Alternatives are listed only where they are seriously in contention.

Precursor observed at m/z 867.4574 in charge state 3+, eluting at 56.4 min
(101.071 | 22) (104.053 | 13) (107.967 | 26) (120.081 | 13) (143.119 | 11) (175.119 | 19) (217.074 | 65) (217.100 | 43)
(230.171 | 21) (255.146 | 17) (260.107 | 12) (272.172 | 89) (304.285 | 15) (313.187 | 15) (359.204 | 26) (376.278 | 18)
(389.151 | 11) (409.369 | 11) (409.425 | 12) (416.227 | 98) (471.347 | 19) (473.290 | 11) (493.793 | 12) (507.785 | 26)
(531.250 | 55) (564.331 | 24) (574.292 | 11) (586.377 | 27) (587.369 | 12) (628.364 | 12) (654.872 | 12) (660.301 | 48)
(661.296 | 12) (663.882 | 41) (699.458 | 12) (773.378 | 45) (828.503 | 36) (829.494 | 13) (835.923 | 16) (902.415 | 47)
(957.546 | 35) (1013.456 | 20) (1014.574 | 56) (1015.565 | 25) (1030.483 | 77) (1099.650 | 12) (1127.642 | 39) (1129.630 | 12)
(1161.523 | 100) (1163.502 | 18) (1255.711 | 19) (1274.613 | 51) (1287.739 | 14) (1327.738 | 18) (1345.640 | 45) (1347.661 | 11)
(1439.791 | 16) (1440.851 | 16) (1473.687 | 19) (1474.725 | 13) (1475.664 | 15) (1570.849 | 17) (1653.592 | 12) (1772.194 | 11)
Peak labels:
y1 +R: 175.119
y2 +P: 272.172
y3 +S: 359.204
y4 +G: 416.227
y5 +D: 531.250
y6 +E: 660.301
y7 +L: 773.378
y8 +E: 902.415
y9 +Q: 1030.483
y10 +M: 1161.523
y11 +L: 1274.613
y12 +A: 1345.640
y13 +Q: 1473.687
b2 +LK(tmt): 471.347
b3 +D: 586.377
b4 +L: 699.458
b5 +E: 828.503
b6 +E: 957.546
b7 +G: 1014.574
b7++: 507.785
b8 +I: 1127.642
b8++: 564.331
b9 +Q: 1255.711
b9++: 628.364
b10++ +A: 663.882
b12 +LM: 1570.849
y2-NH3: 255.146
y9-NH3: 1013.456
b10-H2O++: 654.872
a8: 1099.650
internal MQ: 260.107
internal IQA: 313.187
internal MQE: 389.151
internal K(tmt)D: 473.290
imm Q: 101.071
imm M: 104.053
cleaved tag: 230.171
Shortlist: {"LK(tmt)DLEEGIQALMQELEDGSPR": "99%"}
Modified residues: a TMT 6/10/11-plex tag on K2; Chemical formula: C108[13C]4H187N28[15N]O39S; Calculated monoisotopic mass: 2599.3366 Da; Bonds covered: 19 of 20; Protein: Somatotropin (Gh1, P01244); Location: 138-158

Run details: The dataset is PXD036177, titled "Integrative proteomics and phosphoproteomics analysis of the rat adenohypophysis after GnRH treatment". Organism: Rattus norvegicus. Experimental condition: material: adenohypophysis; multiplexed conditions: negative control and GnRH (gonadorelin) treated. Protein cleavage by trypsin. The instrument was Q Exactive HF, and the fragmentation method was HCD.